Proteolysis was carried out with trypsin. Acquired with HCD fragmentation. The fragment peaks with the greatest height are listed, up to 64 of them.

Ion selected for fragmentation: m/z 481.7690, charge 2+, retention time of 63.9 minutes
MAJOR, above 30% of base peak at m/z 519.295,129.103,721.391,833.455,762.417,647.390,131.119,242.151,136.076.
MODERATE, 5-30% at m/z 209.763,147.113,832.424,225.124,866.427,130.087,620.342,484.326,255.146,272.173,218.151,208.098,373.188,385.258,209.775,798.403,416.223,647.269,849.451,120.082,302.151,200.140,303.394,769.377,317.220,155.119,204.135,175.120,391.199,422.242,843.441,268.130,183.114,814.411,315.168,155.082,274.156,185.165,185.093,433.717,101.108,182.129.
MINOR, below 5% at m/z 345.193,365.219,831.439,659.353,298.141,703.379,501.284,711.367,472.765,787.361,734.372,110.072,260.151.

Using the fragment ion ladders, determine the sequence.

The precursor is at m/z 481.7690, its charge is 2+, and its neutral mass is 961.523 Da.

The y ladder begins at 19.018 (water plus a proton) and is read from the C-terminus:
y1 147.113: +128.095 = K
y2 218.151: +71.038 = A
y3 365.219: +147.068 = F
y4 422.242: +57.023 = G
y5 519.295: +97.053 = P
y6 620.342: +101.047 = T
y7 721.391: +101.049 = T
y8 849.451: +128.060 = Q
Spacing between the final y ion and MH+: 113.08 = L/I

The peptide matched here is IQTTPGFAK; its mass is calculated as 961.523 Da. The ladders do not distinguish L from I.

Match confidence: 99%
Marked peaks:
- 101.108: Imm-K
- 120.082: Imm-F
- 129.103: y1-H2O
- 130.087: y1-NH3
- 147.113: y1
- 200.140: y2-H2O
- 218.151: y2
- 225.124: b2-NH3
- 242.151: b2
- 260.151: y5^2
- 302.151: int(PGF)
- 365.219: y3
- 373.188: int(PGFA)
- 416.223: y8-H2O^2
- 422.242: y4
- 472.765: precursor-H2O^2
- 519.295: y5
- 620.342: y6
- 703.379: y7-H2O
- 721.391: y7
- 831.439: y8-H2O
- 832.424: y8-NH3
- 849.451: y8